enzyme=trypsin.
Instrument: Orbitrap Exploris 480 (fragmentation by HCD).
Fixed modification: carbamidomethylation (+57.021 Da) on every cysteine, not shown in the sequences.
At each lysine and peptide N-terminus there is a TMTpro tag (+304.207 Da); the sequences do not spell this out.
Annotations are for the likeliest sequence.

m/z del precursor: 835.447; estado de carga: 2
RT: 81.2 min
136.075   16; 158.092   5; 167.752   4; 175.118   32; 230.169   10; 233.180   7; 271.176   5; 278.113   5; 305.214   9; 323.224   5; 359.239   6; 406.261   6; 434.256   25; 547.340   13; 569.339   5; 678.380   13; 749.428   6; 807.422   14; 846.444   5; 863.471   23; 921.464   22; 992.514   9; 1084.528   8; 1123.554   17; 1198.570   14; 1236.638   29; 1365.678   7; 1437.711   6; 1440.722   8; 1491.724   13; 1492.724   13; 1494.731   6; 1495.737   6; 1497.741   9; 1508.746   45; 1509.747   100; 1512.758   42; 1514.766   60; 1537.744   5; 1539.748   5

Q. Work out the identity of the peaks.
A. 175.12 -> y1; 359.24 -> y3; 749.43 -> y6; 863.47 -> y7; 992.51 -> y8; 1123.55 -> y9; 1236.64 -> y10; 434.26 -> b1; 547.34 -> b2; 678.38 -> b3; 807.42 -> b4; 921.46 -> b5; 1084.53 -> b6; 1198.57 -> b7; 158.09 -> y1-NH3; 271.18 -> y2-NH3; 569.34 -> y5-NH3; 846.44 -> y7-NH3; 406.26 -> a1; 278.11 -> internal-NY; 136.08 -> imm Y; 305.21 -> whole tag

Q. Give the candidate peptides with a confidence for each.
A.
#1 EIMENYNIALR - confident

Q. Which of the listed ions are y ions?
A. y1, y3, y6, y7, y8, y9 and y10.

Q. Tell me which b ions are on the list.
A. b1, b2, b3, b4, b5, b6 and b7.

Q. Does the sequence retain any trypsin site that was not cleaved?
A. No site was missed.

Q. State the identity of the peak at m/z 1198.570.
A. The identity of the m/z 1198.570 peak is b7: the first 7 residues (EIMENYN), charge 1+.